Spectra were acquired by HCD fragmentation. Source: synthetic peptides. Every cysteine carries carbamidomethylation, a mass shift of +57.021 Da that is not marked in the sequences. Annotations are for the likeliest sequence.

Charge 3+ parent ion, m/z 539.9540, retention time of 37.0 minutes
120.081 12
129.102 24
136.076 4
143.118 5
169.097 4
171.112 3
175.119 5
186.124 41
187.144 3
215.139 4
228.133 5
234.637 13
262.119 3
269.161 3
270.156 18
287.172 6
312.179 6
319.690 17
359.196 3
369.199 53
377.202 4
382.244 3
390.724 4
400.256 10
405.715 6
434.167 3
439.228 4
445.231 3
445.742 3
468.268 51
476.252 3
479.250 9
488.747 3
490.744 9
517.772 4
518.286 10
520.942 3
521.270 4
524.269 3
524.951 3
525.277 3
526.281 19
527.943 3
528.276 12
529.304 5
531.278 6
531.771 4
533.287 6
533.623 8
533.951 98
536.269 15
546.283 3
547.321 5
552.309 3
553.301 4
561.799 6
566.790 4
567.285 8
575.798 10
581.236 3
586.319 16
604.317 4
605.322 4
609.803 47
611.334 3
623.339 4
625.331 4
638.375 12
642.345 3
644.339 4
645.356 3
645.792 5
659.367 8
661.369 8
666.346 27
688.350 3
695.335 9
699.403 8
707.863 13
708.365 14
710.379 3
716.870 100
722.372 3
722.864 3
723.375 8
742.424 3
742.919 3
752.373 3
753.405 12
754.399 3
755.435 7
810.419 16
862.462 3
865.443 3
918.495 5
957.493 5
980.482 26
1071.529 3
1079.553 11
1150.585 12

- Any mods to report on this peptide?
  No modifications to list.

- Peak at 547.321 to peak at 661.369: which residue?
  Measured gap 114.048 versus residue mass 114.043: a match to asparagine (N).

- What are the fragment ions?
  y1 (175.119), y2 (312.179), y3 (369.199), y4 (468.268), y4(2+) (234.637), y5(2+) (270.156), y6 (638.375), y6(2+) (319.690), y7 (753.405), y7(2+) (377.202), y8 (810.419), y8(2+) (405.715), y9 (957.493), y9(2+) (479.250), y10 (1071.529), y10(2+) (536.269), y11(2+) (609.803), y12(2+) (666.346), y13(2+) (716.870), b2 (186.124), b3 (287.172), b4 (400.256), b5 (547.321), b6 (661.369), b9 (980.482), b9(2+) (490.744), b10 (1079.553), b11 (1150.585), b11(2+) (575.798), b12(2+) (625.331), b14(2+) (722.372), y13-H2O(2+) (707.863), b2-NH3 (169.097), b3-H2O (269.161), b4-H2O (382.244), b6-NH3 (644.339), b10-H2O(2+) (531.278), b10-NH3(2+) (531.771), b11-H2O(2+) (566.790), b11-NH3(2+) (567.285), precursor-H2O(3+) (533.951), int. VA-CO (143.118), int. VA (171.112), int. TI-CO (187.144), int. TI (215.139), int. AVG (228.133), int. FN (262.119), int. NFGD (434.167), int. TIFN (476.252), Imm-F (120.081), y13-H2O(2+)+i (708.365)

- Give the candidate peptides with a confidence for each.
  GKTIFNFGDVAVGHR
Reliability: 99%
Other candidates: -

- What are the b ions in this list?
  b2, b3, b4, b5, b6, b9, b10, b11, b12 and b14.